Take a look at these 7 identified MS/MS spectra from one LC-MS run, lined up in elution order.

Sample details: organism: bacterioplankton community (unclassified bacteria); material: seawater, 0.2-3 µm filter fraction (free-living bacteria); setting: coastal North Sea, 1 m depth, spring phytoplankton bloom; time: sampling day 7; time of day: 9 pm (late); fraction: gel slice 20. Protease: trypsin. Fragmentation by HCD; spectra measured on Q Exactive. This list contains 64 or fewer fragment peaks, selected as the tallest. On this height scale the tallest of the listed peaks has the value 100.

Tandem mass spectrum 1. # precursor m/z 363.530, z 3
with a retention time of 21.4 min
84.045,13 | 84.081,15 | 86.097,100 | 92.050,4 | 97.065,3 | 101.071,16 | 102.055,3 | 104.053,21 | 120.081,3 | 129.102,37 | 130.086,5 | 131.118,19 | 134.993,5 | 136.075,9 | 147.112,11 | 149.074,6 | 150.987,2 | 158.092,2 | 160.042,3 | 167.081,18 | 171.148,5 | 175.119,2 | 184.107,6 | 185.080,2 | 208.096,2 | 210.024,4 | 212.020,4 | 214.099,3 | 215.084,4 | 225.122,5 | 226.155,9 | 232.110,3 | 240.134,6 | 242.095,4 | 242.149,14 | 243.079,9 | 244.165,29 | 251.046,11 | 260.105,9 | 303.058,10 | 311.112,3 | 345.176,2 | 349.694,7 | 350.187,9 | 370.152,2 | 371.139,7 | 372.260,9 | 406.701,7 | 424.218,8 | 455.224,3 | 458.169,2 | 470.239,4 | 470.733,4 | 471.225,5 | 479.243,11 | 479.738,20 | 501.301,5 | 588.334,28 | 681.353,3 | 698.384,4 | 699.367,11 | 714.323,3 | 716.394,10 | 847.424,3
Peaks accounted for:
147.112 → y1
244.165 → y2
372.260 → y3
501.301 → y4
588.334 → y5
716.394 → y6
847.424 → y7
424.218 → y7^2+
242.149 → b2
129.102 → y1-H2O
130.086 → y1-NH3
226.155 → y2-H2O
698.384 → y6-H2O
699.367 → y6-NH3
349.694 → y6-H2O^2+
350.187 → y6-NH3^2+
479.243 → y8-H2O^2+
479.738 → y8-NH3^2+
225.122 → b2-NH3
232.110 → internal QM-CO
260.105 → internal QM
345.176 → internal SEK
84.045 → imm E-H2O
84.081 → imm K-NH3
86.097 → imm L/I
101.071 → imm Q
102.055 → imm E
104.053 → imm M
Proposed sequence: LQMQSEKPK
Confidence in the match: near certain
Not ruled out: nothing close
Intensity explained: 69%; Cleavages seen: 7 of 8; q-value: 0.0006

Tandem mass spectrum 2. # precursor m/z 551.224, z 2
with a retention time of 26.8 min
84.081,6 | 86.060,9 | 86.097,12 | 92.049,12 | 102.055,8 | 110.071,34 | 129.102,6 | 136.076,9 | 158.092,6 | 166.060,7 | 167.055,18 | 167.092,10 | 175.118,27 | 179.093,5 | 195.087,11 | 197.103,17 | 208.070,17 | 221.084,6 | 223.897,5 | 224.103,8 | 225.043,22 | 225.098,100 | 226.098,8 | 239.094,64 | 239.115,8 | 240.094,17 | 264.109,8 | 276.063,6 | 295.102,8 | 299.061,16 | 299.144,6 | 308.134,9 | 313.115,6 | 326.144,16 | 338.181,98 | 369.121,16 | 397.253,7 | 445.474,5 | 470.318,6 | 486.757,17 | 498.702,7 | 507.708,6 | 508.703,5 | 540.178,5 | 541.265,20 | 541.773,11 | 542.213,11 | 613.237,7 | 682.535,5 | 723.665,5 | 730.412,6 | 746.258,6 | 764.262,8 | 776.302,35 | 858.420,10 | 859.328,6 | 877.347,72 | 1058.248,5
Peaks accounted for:
175.118 → y1
338.181 → y2
613.237 → y4
776.302 → y5
877.347 → y6
507.708 → y7^2+
225.098 → b2
326.144 → b3
764.262 → b6
158.092 → y1-NH3
859.328 → y6-H2O
498.702 → y7-H2O^2+
308.134 → b3-H2O
746.258 → b6-H2O
197.103 → a2
542.213 → prec-H2O^2+
239.115 → internal HT
276.063 → internal C[+57.0215]D
540.178 → internal TYC[+57.0215]D
110.071 → imm H
136.076 → imm Y
Proposed sequence: SHTYC[+57.0215]DYR
Confidence in the match: near certain
Not ruled out: nothing close
Intensity explained: 54%; Cleavages seen: 6 of 7; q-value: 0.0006

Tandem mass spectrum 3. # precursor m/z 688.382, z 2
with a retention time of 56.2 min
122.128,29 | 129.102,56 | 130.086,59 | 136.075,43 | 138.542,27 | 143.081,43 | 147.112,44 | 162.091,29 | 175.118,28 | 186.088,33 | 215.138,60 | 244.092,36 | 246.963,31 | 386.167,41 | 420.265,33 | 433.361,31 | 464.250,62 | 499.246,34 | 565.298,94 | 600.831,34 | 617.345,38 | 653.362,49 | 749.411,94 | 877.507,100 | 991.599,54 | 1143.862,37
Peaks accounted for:
147.112 → y1
464.250 → y4
565.298 → y5
749.411 → y7
877.507 → y8
617.345 → y11^2+
143.081 → b2
386.167 → b4
499.246 → b5
129.102 → y1-H2O
130.086 → y1-NH3
186.088 → internal AN
244.092 → internal NE
136.075 → imm Y
Proposed sequence: AANELKLATGPYK
Confidence in the match: near certain
Not ruled out: nothing close
Intensity explained: 64%; Cleavages seen: 7 of 12; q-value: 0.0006

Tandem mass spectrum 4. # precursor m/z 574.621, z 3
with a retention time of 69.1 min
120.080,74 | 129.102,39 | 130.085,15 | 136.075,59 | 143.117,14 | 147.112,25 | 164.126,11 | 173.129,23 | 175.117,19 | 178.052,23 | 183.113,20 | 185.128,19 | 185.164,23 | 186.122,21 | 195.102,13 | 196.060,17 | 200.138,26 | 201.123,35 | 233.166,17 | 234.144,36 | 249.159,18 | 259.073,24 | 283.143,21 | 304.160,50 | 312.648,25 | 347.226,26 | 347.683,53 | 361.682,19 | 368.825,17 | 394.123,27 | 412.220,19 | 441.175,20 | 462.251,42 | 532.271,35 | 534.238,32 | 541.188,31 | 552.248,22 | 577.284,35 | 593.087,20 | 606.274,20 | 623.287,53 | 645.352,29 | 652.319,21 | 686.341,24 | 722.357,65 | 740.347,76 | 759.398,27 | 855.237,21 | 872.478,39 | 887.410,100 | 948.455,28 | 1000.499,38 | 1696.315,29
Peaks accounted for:
147.112 → y1
234.144 → y2
347.226 → y3
462.251 → y4
577.284 → y5
740.347 → y6
887.410 → y7
1000.499 → y8
552.248 → b5
623.287 → b6
722.357 → b7
361.682 → b7^2+
129.102 → y1-H2O
130.085 → y1-NH3
534.238 → b5-H2O
173.129 → internal LS-CO
183.113 → internal LS-H2O
186.122 → internal GK
201.123 → internal LS
394.123 → internal YDD
541.188 → internal FYDD
120.080 → imm F
136.075 → imm Y
Proposed sequence: DNGKHAVIFYDDLSK
Confidence in the match: near certain
Not ruled out: nothing close
Intensity explained: 56%; Cleavages seen: 10 of 14; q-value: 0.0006

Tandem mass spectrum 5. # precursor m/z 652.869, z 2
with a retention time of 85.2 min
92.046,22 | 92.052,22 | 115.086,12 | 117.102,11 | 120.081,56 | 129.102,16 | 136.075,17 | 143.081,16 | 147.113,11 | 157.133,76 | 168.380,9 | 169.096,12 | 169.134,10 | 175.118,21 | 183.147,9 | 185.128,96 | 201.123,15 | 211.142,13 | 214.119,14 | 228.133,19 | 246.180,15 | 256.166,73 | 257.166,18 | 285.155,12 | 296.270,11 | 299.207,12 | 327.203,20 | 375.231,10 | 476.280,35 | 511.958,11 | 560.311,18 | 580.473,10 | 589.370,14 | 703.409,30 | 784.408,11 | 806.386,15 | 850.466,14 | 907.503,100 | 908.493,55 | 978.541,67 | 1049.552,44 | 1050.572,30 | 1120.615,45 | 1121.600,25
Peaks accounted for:
175.118 → y1
375.231 → y3
476.280 → y4
589.370 → y5
703.409 → y6
850.466 → y7
907.503 → y8
978.541 → y9
1120.615 → y11
185.128 → b2
256.166 → b3
327.203 → b4
157.133 → a2
299.207 → a4
115.086 → internal AA-CO
143.081 → internal AA
201.123 → internal SI
214.119 → internal AAA
228.133 → internal NI
120.081 → imm F
Proposed sequence: ALAAAGFNITSIR
Confidence in the match: near certain
Not ruled out: nothing close
Intensity explained: 63%; Cleavages seen: 10 of 12; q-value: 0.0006

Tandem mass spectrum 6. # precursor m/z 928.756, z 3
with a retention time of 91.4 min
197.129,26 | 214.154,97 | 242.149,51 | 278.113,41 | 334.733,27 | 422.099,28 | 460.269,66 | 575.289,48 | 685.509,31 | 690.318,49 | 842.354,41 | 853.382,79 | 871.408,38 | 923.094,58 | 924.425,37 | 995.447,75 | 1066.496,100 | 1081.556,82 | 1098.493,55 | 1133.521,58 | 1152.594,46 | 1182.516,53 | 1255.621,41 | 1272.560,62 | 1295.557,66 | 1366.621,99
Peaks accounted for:
460.269 → y3
575.289 → y4
690.318 → y5
853.382 → y6
924.425 → y7
995.447 → y8
1066.496 → y9
1295.557 → y11
1366.621 → y12
1133.521 → y20^2+
242.149 → b2
1272.560 → b11-H2O
214.154 → a2
923.094 → prec-NH3^3+
278.113 → internal YN
Proposed sequence: QLYNASADTYYKANDAAAYDDWVR
Confidence in the match: very likely
Not ruled out: nothing close
Intensity explained: 68%; Cleavages seen: 11 of 23; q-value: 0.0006

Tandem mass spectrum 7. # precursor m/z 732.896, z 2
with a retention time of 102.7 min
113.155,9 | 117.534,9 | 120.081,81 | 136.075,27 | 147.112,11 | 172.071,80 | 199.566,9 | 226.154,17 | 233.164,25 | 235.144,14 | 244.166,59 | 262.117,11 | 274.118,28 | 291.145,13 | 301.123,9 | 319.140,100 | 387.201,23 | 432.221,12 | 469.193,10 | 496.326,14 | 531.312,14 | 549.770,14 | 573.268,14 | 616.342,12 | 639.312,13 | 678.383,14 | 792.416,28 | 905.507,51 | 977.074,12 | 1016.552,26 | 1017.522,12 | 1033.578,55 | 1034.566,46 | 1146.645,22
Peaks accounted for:
147.112 → y1
244.166 → y2
531.312 → y5
678.383 → y6
792.416 → y7
905.507 → y8
1033.578 → y9
1146.645 → y10
172.071 → b2
319.140 → b3
432.221 → b4
226.154 → y2-H2O
1016.552 → y9-NH3
291.145 → a3
262.117 → internal NF
120.081 → imm F
Proposed sequence: GNFIQINFSSLPK
Confidence in the match: near certain
Not ruled out: nothing close
Intensity explained: 66%; Cleavages seen: 9 of 12; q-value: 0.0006